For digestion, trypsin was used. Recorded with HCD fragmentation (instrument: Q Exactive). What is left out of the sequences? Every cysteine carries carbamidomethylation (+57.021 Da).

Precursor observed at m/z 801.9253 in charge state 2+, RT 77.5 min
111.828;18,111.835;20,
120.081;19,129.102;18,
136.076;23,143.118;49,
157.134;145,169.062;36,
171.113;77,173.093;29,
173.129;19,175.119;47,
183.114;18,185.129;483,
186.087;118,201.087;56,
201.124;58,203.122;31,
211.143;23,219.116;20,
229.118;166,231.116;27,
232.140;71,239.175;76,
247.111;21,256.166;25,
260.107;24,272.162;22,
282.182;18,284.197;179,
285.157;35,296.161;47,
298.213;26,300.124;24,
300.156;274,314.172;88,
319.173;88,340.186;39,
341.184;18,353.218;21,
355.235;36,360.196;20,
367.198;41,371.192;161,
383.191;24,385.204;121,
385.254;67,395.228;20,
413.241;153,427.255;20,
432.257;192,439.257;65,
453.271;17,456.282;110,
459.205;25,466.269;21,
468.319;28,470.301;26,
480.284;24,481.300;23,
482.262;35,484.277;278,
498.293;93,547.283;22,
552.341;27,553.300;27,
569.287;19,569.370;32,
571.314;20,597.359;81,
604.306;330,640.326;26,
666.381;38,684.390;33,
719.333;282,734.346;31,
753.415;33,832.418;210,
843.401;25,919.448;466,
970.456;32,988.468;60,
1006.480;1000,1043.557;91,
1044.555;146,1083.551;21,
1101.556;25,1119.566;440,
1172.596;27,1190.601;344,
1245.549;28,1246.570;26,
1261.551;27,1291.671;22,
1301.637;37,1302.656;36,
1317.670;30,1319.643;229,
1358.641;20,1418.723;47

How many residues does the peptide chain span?
Number of residues: 16.

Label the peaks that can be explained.
143.118 is internal AV-CO, 157.134 is a2, 171.113 is internal AV, 173.093 is internal EA-CO, 173.129 is internal LS-CO, 175.119 is y1, 183.114 is internal LS-H2O, 185.129 is b2, 201.087 is internal EA, 201.124 is internal LS, 229.118 is internal VE, 232.140 is y2, 272.162 is internal ALS, 284.197 is b3, 296.161 is internal EAL-H2O, 300.156 is internal AVE, 314.172 is internal EAL, 319.173 is y3, 371.192 is internal AVEA, 395.228 is b4-H2O, 413.241 is b4, 432.257 is y4, 456.282 is a5, 466.269 is b5-H2O, 484.277 is b5, 547.283 is y5, 569.370 is a6, 597.359 is b6, 604.306 is y6, 666.381 is b7-H2O, 684.390 is b7, 719.333 is y7, 753.415 is b8-H2O, 832.418 is y8, 919.448 is y9, 988.468 is y10-H2O, 1006.480 is y10, 1101.556 is y11-H2O, 1119.566 is y11, 1172.596 is y12-H2O, 1190.601 is y12, 1301.637 is y13-H2O, 1319.643 is y13, 1418.723 is y14

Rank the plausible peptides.
LAVEALSSLDGDLSGR
Confidence: very strong
Close rivals: none found